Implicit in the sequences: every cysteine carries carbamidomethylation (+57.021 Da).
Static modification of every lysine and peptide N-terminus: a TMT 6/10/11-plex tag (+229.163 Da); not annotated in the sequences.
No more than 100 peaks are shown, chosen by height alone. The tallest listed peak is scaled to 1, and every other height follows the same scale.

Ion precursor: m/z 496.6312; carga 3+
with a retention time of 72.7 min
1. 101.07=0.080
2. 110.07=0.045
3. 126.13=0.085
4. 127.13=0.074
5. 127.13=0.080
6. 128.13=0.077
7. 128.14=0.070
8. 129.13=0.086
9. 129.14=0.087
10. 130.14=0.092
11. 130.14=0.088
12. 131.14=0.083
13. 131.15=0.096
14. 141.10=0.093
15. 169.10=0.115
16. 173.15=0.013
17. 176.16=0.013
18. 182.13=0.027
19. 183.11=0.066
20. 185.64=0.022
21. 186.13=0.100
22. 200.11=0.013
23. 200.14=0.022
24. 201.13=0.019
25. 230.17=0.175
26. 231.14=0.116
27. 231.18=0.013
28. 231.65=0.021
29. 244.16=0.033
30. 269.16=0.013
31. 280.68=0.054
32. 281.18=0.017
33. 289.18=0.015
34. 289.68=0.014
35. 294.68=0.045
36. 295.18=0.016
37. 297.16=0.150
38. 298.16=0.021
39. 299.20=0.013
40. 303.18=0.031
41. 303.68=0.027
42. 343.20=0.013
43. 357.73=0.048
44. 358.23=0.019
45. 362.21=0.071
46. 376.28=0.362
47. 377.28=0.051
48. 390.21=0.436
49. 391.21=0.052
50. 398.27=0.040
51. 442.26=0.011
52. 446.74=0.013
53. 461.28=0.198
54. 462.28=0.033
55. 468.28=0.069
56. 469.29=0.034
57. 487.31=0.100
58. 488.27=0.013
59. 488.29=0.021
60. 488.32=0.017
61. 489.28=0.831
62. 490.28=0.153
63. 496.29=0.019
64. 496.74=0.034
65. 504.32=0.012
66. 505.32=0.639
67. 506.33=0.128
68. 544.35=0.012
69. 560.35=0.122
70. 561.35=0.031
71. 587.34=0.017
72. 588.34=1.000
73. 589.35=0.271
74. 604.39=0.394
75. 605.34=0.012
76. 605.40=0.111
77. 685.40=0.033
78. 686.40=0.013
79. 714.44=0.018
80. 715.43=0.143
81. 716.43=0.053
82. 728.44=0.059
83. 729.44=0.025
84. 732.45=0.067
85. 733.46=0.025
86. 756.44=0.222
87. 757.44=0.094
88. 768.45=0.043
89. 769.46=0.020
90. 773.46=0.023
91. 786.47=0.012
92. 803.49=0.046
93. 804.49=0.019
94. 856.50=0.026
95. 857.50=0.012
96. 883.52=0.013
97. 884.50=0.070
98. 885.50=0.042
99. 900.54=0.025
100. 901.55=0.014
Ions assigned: 376.28 (y1 +K), 505.32 (y2 +E), 604.39 (y3 +V), 732.45 (y4 +Q), 803.49 (y5 +A), 900.54 (y6 +P), 390.21 (b1 +C), 489.28 (b2 +V), 588.34 (b3 +V), 685.40 (b4 +P), 756.44 (b5 +A), 884.50 (b6 +Q), 487.31 (y2-H2O), 244.16 (y2-H2O 2+), 714.44 (y4-H2O), 715.43 (y4-NH3), 357.73 (y4-H2O 2+), 786.47 (y5-NH3), 883.52 (y6-NH3), 442.26 (y6-NH3 2+), 362.21 (a1), 461.28 (a2), 560.35 (a3), 728.44 (a5), 856.50 (a6), 141.10 (internal PA-CO), 169.10 (internal PA), 200.11 (internal AQ), 297.16 (internal PAQ), 101.07 (immonium Q), 230.17 (intact tag), 126.13 (reporter ion), 127.13 (reporter ion), 127.13 (reporter ion), 128.13 (reporter ion), 128.14 (reporter ion), 129.13 (reporter ion), 129.14 (reporter ion), 130.14 (reporter ion), 130.14 (reporter ion), 131.14 (reporter ion), 131.15 (reporter ion), 231.18 (intact tag iso1), 298.16 (internal PAQ iso1), 358.23 (y4-H2O 2+ iso1), 377.28 (y1 iso1), 391.21 (b1 iso1), 462.28 (a2 iso1), 488.32 (y2-H2O iso1), 490.28 (b2 iso1), 506.33 (y2 iso1), 561.35 (a3 iso1), 589.35 (b3 iso1), 605.40 (y3 iso1), 686.40 (b4 iso1), 716.43 (y4-NH3 iso1), 729.44 (a5 iso1), 733.46 (y4 iso1), 757.44 (b5 iso1), 804.49 (y5 iso1), 857.50 (a6 iso1), 885.50 (b6 iso1), 901.55 (y6 iso1)
Possible identities:
1) CVVPAQVEK [confident]
Molecular formula: C60[13C]8H116N14[15N]2O18S | Calculated mass: 1486.8583 Da | Matched intensity: 87% | Bonds covered: 8 of 8 | From protein: Beta sliding clamp (Dhaf_0002, B8FXW7) | Residues: 55-63 | Organism: Desulfitobacterium hafniense | Stretches of unproven order: none

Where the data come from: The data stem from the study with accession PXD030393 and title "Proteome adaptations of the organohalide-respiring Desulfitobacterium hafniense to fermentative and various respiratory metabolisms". organism=Desulfitobacterium hafniense DCB-2. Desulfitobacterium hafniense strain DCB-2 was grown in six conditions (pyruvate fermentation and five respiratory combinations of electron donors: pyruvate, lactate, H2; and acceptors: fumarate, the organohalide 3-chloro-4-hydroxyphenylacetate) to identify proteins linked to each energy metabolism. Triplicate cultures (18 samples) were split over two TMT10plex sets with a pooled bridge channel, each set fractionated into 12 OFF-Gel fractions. Sample details: strain: DCB-2; material: cells; extract: OFF-Gel peptide fraction; fraction: 07. Proteolytic enzyme: trypsin. Instrument: Orbitrap Fusion Lumos, HCD.